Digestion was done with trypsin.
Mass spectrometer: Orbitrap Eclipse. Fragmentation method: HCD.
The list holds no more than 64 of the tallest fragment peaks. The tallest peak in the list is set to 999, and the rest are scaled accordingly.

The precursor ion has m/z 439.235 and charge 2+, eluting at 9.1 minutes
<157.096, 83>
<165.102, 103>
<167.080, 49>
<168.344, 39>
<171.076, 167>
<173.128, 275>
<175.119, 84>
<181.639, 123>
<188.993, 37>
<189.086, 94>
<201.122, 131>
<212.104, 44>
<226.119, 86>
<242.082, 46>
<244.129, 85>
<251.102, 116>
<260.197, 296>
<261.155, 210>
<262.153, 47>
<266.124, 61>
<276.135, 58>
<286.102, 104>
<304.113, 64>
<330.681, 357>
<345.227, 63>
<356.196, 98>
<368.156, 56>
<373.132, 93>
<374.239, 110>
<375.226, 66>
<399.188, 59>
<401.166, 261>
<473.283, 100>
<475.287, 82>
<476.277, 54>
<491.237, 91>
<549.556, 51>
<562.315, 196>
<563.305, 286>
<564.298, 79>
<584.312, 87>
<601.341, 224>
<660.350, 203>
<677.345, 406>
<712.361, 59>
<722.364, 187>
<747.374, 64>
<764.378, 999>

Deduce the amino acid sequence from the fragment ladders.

Precursor m/z 439.235, charge 2+, neutral mass 876.455 Da.

y ladder from the C-terminus, baseline water + proton = 19.018:
y2 261.155: +242.137 = possibly E + L/I, or K + N
y3 374.239: +113.084 = L/I
y4 475.287: +101.048 = T
y5 562.315: +87.028 = S
y6 677.345: +115.030 = D
y7 764.378: +87.033 = S
Delta mass, final y ion to intact peptide (MH+): 113.08 = L/I

Combined: LSDSTL[gap 242.137]. These steps give only the mass of each gap. Mass does not tell L from I, so L stands for either.

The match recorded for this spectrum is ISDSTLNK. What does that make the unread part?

242.137 Da is NK, whose residues add up to 242.138.
Whole peptide: calculated 876.455 Da, measured 876.455.

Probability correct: 0.99
Matched peaks: {"a2": 173.128, "b2": 201.122, "y2-NH3": 244.129, "y2": 261.155, "internal-DST-H2O": 286.102, "internal-DST": 304.113, "y3": 374.239, "y4": 475.287, "y5": 562.315, "y6": 677.345, "y7": 764.378}